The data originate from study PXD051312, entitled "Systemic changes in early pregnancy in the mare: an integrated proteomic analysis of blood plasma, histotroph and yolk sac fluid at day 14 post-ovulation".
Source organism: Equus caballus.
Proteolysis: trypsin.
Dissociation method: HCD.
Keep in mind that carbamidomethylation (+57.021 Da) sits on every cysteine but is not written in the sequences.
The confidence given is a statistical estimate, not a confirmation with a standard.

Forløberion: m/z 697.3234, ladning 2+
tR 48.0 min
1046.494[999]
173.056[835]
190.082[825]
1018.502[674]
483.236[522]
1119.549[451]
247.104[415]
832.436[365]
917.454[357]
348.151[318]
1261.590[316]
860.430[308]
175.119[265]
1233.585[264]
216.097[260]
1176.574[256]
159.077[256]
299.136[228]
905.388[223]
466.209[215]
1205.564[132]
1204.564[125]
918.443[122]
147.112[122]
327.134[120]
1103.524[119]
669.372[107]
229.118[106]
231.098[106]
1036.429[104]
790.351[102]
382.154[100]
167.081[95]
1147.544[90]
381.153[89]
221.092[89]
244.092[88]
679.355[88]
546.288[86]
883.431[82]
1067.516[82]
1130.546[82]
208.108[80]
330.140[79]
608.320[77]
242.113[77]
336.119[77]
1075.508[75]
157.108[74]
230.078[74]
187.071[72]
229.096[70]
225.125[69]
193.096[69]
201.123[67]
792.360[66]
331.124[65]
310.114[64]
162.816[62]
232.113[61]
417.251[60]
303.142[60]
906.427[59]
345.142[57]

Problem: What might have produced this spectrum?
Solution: YYRITYGETGGN
Estimated probability: 0.99

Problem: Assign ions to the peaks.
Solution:
159.077 internal TG
173.056 y_2-NH3
187.071 internal GE
190.082 y_2
193.096 internal YG-CO
216.097 internal TGG
221.092 internal YG
230.078 y_3-NH3
231.098 internal ET
247.104 y_3
299.136 a_2
327.134 b_2
330.140 y_4-H2O
331.124 y_4-NH3
345.142 internal GETG
348.151 y_4
466.209 b_3-NH3
483.236 b_3
679.355 b_5-H2O
832.436 a_6
860.430 b_6
917.454 b_7
1018.502 a_8
1046.494 b_8
1067.516 y_10
1119.549 a_9
1147.544 b_9
1176.574 a_10
1204.564 b_10
1205.564 b_10 iso1
1233.585 a_11
1261.590 b_11

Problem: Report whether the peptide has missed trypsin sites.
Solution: It contains 1, located after R3.

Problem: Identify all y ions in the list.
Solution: y2, y3, y4 and y10.